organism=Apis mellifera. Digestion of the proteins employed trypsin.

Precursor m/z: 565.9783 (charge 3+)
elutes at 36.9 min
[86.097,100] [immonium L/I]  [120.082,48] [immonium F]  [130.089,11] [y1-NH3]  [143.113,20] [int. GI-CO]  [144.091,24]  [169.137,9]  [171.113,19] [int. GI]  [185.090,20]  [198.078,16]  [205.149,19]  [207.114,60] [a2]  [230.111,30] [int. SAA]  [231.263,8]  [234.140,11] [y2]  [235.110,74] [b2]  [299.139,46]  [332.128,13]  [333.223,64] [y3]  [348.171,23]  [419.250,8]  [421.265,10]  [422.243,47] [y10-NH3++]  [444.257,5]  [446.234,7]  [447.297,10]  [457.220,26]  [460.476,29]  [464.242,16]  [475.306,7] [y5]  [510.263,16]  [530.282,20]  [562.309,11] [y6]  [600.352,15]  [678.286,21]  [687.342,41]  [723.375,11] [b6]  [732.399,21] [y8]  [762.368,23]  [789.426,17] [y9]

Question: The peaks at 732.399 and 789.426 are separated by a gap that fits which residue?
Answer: The gap amounts to 57.027; the matching residue is glycine (G) at residue mass 57.021.

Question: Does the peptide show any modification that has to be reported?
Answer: No.

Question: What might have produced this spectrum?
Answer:
1. SFLIDFLAGGISAAVSK | confident, 99%

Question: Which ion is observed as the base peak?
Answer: Ion immonium L/I is the peak at m/z 86.097: the immonium ion of leucine or isoleucine.

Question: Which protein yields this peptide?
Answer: ADP/ATP translocase (551337, A0A7M7TFH8), residues 6 to 22.